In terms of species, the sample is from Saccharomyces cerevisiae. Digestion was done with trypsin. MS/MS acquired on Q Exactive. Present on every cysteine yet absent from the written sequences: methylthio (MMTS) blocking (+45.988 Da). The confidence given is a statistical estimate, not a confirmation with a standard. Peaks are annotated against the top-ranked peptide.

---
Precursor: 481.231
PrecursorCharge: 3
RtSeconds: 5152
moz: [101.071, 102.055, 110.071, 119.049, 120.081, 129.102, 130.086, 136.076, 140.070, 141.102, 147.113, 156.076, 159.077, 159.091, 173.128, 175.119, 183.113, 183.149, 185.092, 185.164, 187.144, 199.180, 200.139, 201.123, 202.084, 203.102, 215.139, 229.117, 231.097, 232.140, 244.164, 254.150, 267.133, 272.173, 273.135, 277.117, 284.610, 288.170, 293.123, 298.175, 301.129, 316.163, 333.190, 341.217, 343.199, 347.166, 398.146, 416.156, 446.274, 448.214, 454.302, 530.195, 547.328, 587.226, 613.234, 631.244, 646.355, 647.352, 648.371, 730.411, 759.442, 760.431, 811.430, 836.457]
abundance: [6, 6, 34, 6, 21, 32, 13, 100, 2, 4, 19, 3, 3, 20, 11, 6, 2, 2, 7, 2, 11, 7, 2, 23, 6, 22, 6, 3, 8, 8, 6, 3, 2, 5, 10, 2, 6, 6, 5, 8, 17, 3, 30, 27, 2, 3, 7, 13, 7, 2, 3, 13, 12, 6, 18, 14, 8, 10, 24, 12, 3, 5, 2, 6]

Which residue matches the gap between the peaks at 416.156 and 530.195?
Peak-to-peak difference 114.039; matches asparagine (N), residue mass 114.043.

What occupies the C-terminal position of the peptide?
K, that is, lysine.

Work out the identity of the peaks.
y1 +K 147.113 | y2 +W 333.190 | y3 +I 446.274 | y4 +T 547.328 | y5 +T 648.371 | y6 +Y 811.430 | b2 +HY 301.129 | b3 +D 416.156 | b4 +N 530.195 | b5 +T 631.244 | y1-H2O 129.102 | y1-NH3 130.086 | y2-NH3 316.163 | b3-H2O 398.146 | b5-H2O 613.234 | a2 273.135 | int TT-H2O 185.092 | int TI-CO 187.144 | int TT 203.102 | int TI 215.139 | imm. H 110.071 | imm. Y 136.076 | imm. W 159.091

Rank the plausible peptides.
HYDNTYTTIWK
How sure: 99%
Next best: none

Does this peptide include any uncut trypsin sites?
No site was missed.

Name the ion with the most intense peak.
The m/z 136.076 peak is imm. Y, meaning the immonium ion of tyrosine.

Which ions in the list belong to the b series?
b2, b3, b4 and b5.